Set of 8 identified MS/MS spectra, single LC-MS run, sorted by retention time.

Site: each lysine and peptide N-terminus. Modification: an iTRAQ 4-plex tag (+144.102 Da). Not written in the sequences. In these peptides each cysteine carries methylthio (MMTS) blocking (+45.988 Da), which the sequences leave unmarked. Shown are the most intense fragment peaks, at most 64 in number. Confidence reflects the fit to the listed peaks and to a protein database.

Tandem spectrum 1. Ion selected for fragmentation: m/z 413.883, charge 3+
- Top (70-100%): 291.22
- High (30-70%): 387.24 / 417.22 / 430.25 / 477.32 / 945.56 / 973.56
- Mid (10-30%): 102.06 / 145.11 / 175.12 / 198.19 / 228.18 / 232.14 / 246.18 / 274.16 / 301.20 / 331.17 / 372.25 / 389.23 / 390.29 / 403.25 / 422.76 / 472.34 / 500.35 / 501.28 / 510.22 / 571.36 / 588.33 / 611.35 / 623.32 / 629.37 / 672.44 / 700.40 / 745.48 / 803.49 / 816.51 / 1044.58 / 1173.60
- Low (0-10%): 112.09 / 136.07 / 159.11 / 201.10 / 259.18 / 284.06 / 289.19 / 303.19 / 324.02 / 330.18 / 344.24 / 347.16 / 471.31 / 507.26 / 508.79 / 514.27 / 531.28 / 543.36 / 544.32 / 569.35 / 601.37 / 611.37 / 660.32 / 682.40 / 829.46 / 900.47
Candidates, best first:
1) SGQVTLYDGR, 0.90
Bonds covered: 6 of 9 | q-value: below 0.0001 | Protein: DNA-directed RNA polymerase subunit beta (rpoB, B5ELX2)
Peak annotations: imm R-NH3 = 112.09, imm Y = 136.07, tag ion = 145.11, y1 = 175.12, b1 = 232.14, y3 = 347.16, a3 = 389.23, b3 = 417.22, y4 = 510.22, y5 = 623.32

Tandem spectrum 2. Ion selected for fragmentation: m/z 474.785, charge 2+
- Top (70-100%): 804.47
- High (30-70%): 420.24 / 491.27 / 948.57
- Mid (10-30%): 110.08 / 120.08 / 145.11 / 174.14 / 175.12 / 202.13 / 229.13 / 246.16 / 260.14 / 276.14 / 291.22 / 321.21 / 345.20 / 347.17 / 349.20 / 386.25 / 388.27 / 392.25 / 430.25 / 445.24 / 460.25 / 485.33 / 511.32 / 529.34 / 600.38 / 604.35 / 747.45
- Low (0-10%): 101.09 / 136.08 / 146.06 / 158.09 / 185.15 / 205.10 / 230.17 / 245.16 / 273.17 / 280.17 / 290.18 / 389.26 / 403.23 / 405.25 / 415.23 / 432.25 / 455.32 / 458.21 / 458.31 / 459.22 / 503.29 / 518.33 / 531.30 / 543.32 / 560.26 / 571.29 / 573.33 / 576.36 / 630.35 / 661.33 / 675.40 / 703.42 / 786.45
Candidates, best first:
1) GFAALVAR, 0.99
Bonds covered: 7 of 7 | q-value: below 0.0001 | Protein: O-succinylhomoserine sulfhydrylase (metZ, A0A2W1K030)
Peak annotations: imm F = 120.08, y1-NH3 = 158.09, a1 = 174.14, y1 = 175.12, b1 = 202.13, y2-NH3 = 229.13, a2 = 321.21, b2 = 349.20, a3 = 392.25, FAAL internal = 403.23, b3 = 420.24, y4 = 458.31, b4 = 491.27, y5 = 529.34, a5 = 576.36, y6 = 600.38, b5 = 604.35, b6 = 703.42, y7 = 747.45, p = 948.57

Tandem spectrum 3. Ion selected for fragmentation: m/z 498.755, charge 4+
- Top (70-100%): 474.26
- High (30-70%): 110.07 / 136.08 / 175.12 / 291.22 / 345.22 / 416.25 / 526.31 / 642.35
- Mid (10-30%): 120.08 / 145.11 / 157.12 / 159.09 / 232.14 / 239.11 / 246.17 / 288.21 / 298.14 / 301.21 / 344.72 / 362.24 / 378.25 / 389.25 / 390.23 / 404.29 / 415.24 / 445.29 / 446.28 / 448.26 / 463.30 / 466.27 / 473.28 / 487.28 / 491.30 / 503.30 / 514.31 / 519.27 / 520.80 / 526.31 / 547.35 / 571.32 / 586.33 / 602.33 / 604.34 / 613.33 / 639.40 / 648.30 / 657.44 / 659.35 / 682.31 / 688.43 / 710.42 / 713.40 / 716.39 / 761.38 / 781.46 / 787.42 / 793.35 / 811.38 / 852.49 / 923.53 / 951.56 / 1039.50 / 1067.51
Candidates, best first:
1) RKDWGHYLEWASR, 0.90
Bonds covered: 7 of 12 | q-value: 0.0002 | Protein: 5-methyltetrahydropteroyltriglutamate--homocysteine methyltransferase (metE, B5ELU7)
Peak annotations: imm H = 110.07, imm Y = 136.08, imm W = 159.09, y1 = 175.12, b1 = 301.21, b3²⁺ = 344.72, b5²⁺ = 466.27, y4 = 519.27, y5 = 648.30, b3 = 688.43, y6 = 761.38

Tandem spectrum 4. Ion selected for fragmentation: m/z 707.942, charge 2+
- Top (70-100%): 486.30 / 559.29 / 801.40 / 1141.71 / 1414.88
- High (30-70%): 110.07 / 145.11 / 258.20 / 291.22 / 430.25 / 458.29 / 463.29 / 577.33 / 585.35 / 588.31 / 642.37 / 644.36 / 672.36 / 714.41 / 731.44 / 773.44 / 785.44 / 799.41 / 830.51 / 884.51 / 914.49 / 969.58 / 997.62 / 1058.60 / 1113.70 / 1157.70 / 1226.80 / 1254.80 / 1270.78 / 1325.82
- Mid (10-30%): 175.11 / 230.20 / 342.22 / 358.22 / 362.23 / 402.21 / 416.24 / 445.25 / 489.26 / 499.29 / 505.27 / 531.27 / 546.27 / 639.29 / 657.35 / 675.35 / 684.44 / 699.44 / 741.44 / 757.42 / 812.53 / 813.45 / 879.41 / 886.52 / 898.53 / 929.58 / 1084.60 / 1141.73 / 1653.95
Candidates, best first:
1) LVEVVKGQLAA, 0.99
Bonds covered: 7 of 10 | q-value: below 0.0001 | Protein: Large ribosomal subunit protein bL20 (rplT, B5EN54)
Peak annotations: a1 = 230.20, b1 = 258.20, b3 = 486.30, b5 = 684.44, p-NH3²⁺ = 699.44, y6 = 731.44, y7 = 830.51, y8 = 929.58, b8 = 1141.71, y10 = 1157.70, a9 = 1226.80, b9 = 1254.80, b10 = 1325.82, p = 1414.88

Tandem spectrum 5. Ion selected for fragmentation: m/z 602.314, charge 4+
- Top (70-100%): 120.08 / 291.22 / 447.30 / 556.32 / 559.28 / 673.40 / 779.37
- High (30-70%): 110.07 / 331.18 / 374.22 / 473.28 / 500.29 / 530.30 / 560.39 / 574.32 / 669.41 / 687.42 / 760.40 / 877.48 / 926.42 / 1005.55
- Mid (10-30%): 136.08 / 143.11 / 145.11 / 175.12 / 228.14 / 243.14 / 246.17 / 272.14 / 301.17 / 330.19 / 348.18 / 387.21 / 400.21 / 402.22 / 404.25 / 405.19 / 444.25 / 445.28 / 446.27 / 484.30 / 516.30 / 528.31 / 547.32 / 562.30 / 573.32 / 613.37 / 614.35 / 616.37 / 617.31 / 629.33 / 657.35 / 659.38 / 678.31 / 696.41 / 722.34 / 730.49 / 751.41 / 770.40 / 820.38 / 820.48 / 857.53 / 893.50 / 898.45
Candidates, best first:
1) ADIDYGFAEANTTYGIIGVK, 0.90
Bonds covered: 9 of 19 | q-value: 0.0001 | Protein: Small ribosomal subunit protein uS3 (rpsC, A0A2W1K6P6)
Peak annotations: imm F = 120.08, imm Y = 136.08, tag ion = 145.11, y1 = 291.22, b2 = 331.18, b3 = 444.25, y3 = 447.30, b4 = 559.28, y4 = 560.39, b5 = 722.34, y6 = 730.49, b6 = 779.37

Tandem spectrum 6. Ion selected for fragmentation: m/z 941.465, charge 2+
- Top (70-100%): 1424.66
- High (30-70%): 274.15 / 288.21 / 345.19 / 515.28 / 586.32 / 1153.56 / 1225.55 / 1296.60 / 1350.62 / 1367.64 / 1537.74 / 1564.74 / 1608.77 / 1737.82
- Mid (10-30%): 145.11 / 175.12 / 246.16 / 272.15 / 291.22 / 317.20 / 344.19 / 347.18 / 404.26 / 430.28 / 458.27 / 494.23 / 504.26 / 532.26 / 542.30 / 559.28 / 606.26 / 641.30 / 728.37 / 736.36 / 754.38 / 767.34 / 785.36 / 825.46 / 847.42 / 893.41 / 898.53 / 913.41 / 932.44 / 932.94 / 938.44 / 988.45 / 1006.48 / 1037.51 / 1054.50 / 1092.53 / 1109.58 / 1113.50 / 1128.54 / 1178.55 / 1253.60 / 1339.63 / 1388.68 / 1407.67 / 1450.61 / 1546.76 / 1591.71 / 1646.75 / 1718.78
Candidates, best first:
1) EALGAAGNNWLFFGDR, 0.99
Bonds covered: 11 of 15 | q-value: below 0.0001
Peak annotations: y1 = 175.12, a1 = 246.16, b1 = 274.15, a2 = 317.20, b2 = 345.19, a3 = 430.28, b3 = 458.27, y4 = 494.23, b4 = 515.28, b5 = 586.32, y5 = 641.30, y6-H2O = 736.36, y6 = 754.38, p-H2O²⁺ = 932.44, p-NH3²⁺ = 932.94, y8 = 1054.50, b10 = 1128.54, y10 = 1225.55, y11 = 1296.60, y12-NH3 = 1350.62, y12 = 1367.64, b12 = 1388.68, y13 = 1424.66, y14 = 1537.74, y15 = 1608.77
Likely co-fragmented peptide: ATPQWFISMSANDLR [z=2] - b4 = 542.30, y8 = 893.41, y10 = 1153.56, y11 = 1339.63, y13 = 1564.74

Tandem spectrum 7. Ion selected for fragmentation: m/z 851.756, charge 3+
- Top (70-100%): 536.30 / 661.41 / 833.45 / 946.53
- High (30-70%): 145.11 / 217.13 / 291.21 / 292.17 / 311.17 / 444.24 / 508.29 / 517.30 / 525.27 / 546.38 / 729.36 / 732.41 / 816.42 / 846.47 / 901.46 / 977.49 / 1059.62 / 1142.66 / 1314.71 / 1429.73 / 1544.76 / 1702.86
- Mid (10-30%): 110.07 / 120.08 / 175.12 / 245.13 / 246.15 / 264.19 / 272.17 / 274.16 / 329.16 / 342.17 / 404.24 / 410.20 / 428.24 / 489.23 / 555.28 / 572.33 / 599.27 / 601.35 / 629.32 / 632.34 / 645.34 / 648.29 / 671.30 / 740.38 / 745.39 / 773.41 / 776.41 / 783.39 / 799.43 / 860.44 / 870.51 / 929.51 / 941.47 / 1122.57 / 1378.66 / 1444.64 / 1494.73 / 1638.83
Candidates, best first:
1) FPFPVNVDDGDM[Oxidation]LIGDDRVK, 0.90
Bonds covered: 9 of 19 | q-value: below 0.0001 | Protein: Type I glyceraldehyde-3-phosphate dehydrogenase (gap, A0A2W1KLT3)
Peak annotations: imm F = 120.08, a1 = 264.19, y1 = 291.21, DM[Oxidation]LI internal = 489.23, a3 = 508.29, PVNVD internal = 525.27, b3 = 536.30, y3 = 546.38, y4 = 661.41, b5 = 732.41, y6-NH3 = 816.42, y6 = 833.45, b6 = 846.47, y7-NH3 = 929.51, y7 = 946.53, y8 = 1059.62, y19-H2O²⁺ = 1122.57, y9-CH4SO = 1142.66, y11-CH4SO = 1314.71, y12-CH4SO = 1429.73, y13-CH4SO = 1544.76

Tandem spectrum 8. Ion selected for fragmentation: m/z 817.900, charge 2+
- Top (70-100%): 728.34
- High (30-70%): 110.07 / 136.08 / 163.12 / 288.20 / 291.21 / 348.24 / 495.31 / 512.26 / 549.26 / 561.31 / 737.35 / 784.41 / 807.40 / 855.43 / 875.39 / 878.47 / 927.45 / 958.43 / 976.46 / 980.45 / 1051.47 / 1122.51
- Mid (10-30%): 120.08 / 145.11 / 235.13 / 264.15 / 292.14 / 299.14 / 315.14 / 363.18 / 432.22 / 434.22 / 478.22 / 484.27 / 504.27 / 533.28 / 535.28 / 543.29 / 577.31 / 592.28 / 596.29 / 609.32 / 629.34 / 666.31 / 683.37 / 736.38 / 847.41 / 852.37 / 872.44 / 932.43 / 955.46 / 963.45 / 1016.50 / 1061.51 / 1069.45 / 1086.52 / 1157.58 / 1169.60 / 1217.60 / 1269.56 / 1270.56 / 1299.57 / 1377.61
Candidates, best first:
1) LCAAMVAGIPDDLR, 0.90
Bonds covered: 4 of 13 | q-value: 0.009 | Protein: Orotate phosphoribosyltransferase (pyrE, B5EQ26)
Peak annotations: y2 = 288.20, b3 = 478.22, b4 = 549.26, y11 = 1157.58, y13 = 1377.61

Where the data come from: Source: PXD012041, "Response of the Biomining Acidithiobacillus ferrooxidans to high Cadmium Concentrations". This one is from Acidithiobacillus ferrooxidans ATCC 53993. Sample conditions: strain: ATCC 53993; material: cells; itraq mix: control (114), adapted to 100 mM CdSO4 (115), 60 min shock in 75 mM CdSO4 (116). Peptides were generated by digestion with trypsin. MS used: TripleTOF 5600.